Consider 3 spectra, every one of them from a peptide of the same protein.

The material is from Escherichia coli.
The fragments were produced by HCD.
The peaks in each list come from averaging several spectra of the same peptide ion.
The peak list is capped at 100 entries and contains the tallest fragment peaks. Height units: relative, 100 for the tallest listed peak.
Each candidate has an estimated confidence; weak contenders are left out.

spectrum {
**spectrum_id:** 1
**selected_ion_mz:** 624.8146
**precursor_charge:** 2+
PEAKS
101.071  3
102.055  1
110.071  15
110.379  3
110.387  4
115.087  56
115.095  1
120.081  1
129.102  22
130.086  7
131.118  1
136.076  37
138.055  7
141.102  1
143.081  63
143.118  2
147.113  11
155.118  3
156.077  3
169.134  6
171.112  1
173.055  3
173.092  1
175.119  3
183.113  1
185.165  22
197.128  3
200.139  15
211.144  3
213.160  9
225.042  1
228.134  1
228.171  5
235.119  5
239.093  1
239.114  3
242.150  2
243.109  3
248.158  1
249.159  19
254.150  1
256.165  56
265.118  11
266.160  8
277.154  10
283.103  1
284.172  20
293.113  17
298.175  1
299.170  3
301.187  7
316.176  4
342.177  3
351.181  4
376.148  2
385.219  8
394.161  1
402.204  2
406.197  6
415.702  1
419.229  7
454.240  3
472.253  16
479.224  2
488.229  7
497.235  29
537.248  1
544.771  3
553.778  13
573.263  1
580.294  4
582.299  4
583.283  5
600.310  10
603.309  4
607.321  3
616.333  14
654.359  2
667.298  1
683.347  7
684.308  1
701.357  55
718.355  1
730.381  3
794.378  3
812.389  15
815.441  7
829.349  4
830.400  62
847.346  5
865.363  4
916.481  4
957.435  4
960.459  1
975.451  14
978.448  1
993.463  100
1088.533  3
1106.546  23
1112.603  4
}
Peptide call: (carb)-VIYETQSTHK
Est. probability: 0.99
Other candidates: none
Labelled peaks:
101.071	immonium Q
102.055	immonium E
110.071	immonium H
115.087	a1
129.102	y1-H2O
130.086	y1-NH3
136.076	immonium Y
143.081	b1
147.113	y1
228.171	a2
239.114	int. TH
249.159	int. IY-CO
256.165	b2
265.118	int. YE-CO
266.160	y2-H2O
277.154	int. IY
284.172	y2
293.113	int. YE
342.177	y6-H2O^2+
351.181	y6^2+
376.148	int. YET-H2O
385.219	y3
394.161	int. YET
406.197	int. IYE
415.702	y7^2+
419.229	b3
454.240	y4-H2O
472.253	y4
488.229	y8-H2O^2+
497.235	y8^2+
544.771	y9-H2O^2+
553.778	y9^2+
582.299	y5-H2O
583.283	y5-NH3
600.310	y5
683.347	y6-H2O
701.357	y6
812.389	y7-H2O
830.400	y7
975.451	y8-H2O
993.463	y8
1088.533	y9-H2O
1106.546	y9

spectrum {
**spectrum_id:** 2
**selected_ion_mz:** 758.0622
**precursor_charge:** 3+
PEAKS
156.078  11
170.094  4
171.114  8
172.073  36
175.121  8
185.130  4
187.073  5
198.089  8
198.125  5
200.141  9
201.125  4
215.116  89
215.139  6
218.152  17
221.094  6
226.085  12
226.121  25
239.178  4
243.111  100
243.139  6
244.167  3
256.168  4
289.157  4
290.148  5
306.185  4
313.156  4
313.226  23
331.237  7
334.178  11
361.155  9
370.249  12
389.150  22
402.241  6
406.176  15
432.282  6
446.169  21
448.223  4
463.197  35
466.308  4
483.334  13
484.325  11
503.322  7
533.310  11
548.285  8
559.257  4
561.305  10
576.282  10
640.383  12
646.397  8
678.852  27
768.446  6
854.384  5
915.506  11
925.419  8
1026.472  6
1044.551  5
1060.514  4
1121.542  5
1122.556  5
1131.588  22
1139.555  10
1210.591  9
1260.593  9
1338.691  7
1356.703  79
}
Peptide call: (cam)-NAYGILGGIPQSEFQHATIAK
Est. probability: 0.99
Other candidates: none
Labelled peaks:
171.114	int. GI
172.073	b1
185.130	int. IA
198.125	int. PQ-CO
200.141	y2-H2O
201.125	y2-NH3
215.116	a2
215.139	int. TI
218.152	y2
221.094	int. YG
226.085	b2-NH3
226.121	int. PQ
243.111	b2
313.156	int. PQS
313.226	y3-H2O
331.237	y3
334.178	int. YGI
389.150	b3-NH3
406.176	b3
432.282	y4
446.169	b4-NH3
463.197	b4
503.322	y5
548.285	a5
559.257	b5-NH3
576.282	b5
640.383	y6
678.852	y12^2+
768.446	y7
915.506	y8
1044.551	y9
1131.588	y10
1338.691	y12-H2O
1356.703	y12

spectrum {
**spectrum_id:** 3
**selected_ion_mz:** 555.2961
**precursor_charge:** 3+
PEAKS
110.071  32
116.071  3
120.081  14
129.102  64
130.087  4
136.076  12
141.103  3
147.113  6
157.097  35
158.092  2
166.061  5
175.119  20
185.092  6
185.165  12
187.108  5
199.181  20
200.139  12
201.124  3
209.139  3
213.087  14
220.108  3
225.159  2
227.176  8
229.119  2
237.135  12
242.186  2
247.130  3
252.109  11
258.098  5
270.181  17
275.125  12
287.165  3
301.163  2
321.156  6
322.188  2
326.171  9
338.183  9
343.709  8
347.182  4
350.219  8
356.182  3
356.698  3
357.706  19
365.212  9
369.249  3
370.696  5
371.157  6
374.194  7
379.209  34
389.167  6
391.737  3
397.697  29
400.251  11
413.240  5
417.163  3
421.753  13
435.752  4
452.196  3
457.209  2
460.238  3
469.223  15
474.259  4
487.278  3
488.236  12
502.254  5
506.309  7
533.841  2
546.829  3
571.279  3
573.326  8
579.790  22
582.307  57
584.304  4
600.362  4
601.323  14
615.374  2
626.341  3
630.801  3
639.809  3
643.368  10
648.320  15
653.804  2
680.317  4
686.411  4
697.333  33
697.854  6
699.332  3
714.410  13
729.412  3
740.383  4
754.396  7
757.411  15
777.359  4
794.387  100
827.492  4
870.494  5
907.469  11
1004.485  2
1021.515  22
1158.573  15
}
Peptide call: (carb)-LIVHHNLPDLMYR
Est. probability: 0.99
Other candidates: none
Labelled peaks:
110.071	immonium H
129.102	a1
136.076	immonium Y
157.097	b1
158.092	y1-NH3
175.119	y1
185.092	int. PD-CO
201.124	int. DL-CO
209.139	int. VH-CO
213.087	int. PD
229.119	int. DL
237.135	int. VH
242.186	a2
247.130	int. HH-CO
252.109	int. HN
270.181	b2
275.125	int. HH
321.156	y2-NH3
322.188	b5^2+
326.171	int. LPD
338.183	y2
350.219	int. IVH
369.249	b3
370.696	b6-NH3^2+
374.194	int. VHH
379.209	b6^2+
389.167	int. HHN
397.697	y6^2+
435.752	b7^2+
452.196	y3-NH3
457.209	int. PDLM
469.223	y3
487.278	int. IVHH
488.236	int. VHHN
502.254	y8-H2O^2+
506.309	b4
571.279	y9-NH3^2+
579.790	y9^2+
582.307	y4
615.374	a5
639.809	y10-NH3^2+
643.368	b5
648.320	y10^2+
697.333	y5
697.854	y11^2+
729.412	a6
740.383	b6-NH3
754.396	y12^2+
757.411	b6
777.359	y6-NH3
794.387	y6
870.494	b7
907.469	y7
1004.485	y8-NH3
1021.515	y8
1158.573	y9

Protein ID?
Inducible lysine decarboxylase (cadA, P0A9H3).

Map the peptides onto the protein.
NAYGILGGIPQSEFQHATIAK (267-287), VIYETQSTHK (358-367), LIVHHNLPDLMYR (596-608).

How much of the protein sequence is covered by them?
44 of 715 amino acid residues (6%).